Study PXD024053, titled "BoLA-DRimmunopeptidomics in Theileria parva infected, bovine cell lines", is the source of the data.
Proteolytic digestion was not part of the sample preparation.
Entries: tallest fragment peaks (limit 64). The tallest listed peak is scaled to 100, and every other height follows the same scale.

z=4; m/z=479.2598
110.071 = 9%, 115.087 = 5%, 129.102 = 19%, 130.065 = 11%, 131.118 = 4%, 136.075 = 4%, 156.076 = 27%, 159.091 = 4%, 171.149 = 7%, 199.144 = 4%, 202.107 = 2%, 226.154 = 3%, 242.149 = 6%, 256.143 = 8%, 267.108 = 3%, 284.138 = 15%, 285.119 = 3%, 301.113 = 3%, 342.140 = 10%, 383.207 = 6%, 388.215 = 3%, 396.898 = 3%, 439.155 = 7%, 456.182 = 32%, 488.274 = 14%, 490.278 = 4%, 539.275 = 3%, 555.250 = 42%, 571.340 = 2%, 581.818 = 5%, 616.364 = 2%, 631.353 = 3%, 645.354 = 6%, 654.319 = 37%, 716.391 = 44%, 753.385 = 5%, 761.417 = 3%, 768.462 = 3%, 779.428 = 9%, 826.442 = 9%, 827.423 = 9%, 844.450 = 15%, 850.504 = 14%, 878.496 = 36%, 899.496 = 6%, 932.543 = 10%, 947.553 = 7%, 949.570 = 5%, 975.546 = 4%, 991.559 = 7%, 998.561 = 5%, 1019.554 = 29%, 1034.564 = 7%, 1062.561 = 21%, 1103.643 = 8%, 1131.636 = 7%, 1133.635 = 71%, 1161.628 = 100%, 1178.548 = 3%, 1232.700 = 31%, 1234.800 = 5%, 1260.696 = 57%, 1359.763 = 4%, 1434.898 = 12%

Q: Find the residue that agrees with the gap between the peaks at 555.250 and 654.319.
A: Spacing 99.069 -> valine (V), residue mass 99.068.

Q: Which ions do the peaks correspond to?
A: 156.076 [y1] | 285.119 [y2] | 342.140 [y3] | 456.182 [y4] | 555.250 [y5] | 654.319 [y6] | 753.385 [y7] | 488.274 [b4] | 616.364 [b5] | 779.428 [b6] | 878.496 [b7] | 975.546 [b8] | 1161.628 [b9] | 1260.696 [b10] | 1359.763 [b11] | 267.108 [y2-H2O] | 439.155 [y4-NH3] | 761.417 [b6-H2O] | 850.504 [a7] | 947.553 [a8] | 1133.635 [a9] | 1232.700 [a10] | 171.149 [VV-CO internal] | 199.144 [VV internal] | 256.143 [PW-CO internal] | 284.138 [PW internal] | 301.113 [NGE internal] | 383.207 [VPW internal] | 110.071 [immonium H] | 136.075 [immonium Y] | 159.091 [immonium W]

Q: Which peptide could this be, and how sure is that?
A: RPPHKYVPWVVVNGEH - 99%

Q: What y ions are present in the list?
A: y1, y2, y3, y4, y5, y6 and y7.